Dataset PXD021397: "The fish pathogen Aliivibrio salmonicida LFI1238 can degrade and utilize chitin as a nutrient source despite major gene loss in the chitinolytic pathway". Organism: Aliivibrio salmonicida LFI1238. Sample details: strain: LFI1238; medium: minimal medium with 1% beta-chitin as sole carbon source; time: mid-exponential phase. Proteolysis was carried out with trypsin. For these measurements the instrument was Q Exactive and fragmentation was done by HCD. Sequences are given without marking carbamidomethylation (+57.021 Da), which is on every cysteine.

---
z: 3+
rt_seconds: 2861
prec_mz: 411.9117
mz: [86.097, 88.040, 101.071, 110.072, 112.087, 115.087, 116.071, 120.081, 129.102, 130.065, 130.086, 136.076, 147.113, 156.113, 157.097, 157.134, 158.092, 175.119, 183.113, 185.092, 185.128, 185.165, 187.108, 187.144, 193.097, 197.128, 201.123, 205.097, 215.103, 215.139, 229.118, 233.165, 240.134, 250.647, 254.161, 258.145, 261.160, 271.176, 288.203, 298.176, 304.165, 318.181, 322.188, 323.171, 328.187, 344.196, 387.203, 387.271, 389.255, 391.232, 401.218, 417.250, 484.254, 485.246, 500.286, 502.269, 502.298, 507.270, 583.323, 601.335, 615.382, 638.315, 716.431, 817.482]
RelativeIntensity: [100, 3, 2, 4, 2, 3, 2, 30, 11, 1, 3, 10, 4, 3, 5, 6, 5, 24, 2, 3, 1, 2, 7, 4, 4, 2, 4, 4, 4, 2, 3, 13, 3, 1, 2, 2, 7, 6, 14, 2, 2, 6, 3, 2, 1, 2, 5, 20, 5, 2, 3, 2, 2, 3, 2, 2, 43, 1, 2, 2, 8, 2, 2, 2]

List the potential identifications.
{"LFGVTTLDVIR": 0.99}

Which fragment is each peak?
86.097: L/I immonium
502.298: y4
120.081: F immonium
175.119: y1
387.271: y3
288.203: y2
233.165: a2
129.102: internal-GV-CO
615.382: y5
187.108: internal-DV-CO
261.160: b2
271.176: y2-NH3
318.181: b3
389.255: a4
158.092: y1-NH3
157.097: internal-GV
205.097: internal-FG
187.144: internal-TL-CO
215.103: internal-DV
201.123: internal-VT
88.040: D immonium
240.134: internal-GVT-H2O
229.118: internal-LD
112.087: R-NH3 immonium
183.113: internal-VT-H2O
215.139: internal-TL
716.431: y6
258.145: internal-GVT
417.250: b4
304.165: internal-FGV
601.335: b6-H2O
500.286: b5-H2O
197.128: internal-TL-H2O
817.482: y7
328.187: internal-LDV